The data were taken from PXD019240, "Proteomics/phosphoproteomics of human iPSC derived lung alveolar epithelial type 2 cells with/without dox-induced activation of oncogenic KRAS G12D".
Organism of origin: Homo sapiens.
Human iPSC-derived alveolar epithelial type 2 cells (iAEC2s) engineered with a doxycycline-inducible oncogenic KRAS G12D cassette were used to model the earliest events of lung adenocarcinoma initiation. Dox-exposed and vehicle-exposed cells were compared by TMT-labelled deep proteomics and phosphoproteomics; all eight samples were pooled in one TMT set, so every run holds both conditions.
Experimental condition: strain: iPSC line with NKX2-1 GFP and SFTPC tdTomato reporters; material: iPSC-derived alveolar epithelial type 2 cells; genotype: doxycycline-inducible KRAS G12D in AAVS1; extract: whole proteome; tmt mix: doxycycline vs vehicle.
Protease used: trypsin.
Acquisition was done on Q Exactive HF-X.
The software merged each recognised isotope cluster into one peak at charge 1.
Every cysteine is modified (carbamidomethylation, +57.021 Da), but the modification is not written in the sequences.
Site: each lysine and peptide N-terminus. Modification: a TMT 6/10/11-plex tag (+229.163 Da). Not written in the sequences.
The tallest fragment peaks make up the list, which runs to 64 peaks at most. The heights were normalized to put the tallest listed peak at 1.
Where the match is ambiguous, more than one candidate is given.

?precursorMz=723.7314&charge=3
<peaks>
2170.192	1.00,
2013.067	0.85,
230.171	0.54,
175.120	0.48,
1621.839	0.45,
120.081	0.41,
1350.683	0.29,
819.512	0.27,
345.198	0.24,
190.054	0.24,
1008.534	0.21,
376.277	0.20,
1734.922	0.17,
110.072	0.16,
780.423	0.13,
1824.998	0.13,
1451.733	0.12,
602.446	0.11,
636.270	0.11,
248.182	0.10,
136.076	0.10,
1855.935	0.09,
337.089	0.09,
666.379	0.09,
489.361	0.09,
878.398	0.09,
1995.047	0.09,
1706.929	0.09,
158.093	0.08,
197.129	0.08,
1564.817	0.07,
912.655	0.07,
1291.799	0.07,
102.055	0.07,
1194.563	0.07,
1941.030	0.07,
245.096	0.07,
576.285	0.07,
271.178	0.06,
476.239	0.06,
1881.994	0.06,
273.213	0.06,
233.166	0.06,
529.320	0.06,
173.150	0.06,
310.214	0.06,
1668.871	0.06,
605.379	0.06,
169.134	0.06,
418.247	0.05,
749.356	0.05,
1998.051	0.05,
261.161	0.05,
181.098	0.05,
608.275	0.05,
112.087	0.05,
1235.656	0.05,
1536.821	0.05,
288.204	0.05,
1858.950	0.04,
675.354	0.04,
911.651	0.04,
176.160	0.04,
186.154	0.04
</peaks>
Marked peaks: {"175.120": "y1+", "288.204": "y2+", "605.379": "y5+", "819.512": "y7+", "1291.799": "y9+", "1824.998": "y13+", "345.198": "b1+", "476.239": "b2+", "636.270": "b3+", "749.356": "b4+", "878.398": "b5+", "1235.656": "b6+", "1350.683": "b7+", "1451.733": "b8+", "1564.817": "b9+", "1621.839": "b10+", "1734.922": "b11+", "1881.994": "b12+", "158.093": "y1-NH3+", "271.178": "y2-NH3+", "418.247": "y3-NH3+", "608.275": "a3+", "1536.821": "a9+", "1706.929": "a11+", "102.055": "imm. E", "112.087": "imm. R-NH3", "120.081": "imm. F", "230.171": "tag ion"}
Proposed sequence: DMCLEKDTLGLFLR
Est. probability: 0.99
Other contenders: none
Calculated mass: 2168.1739 Da
Mass error: -0.7 ppm
Share of listed intensity explained: 47%
Stretches of unproven order: none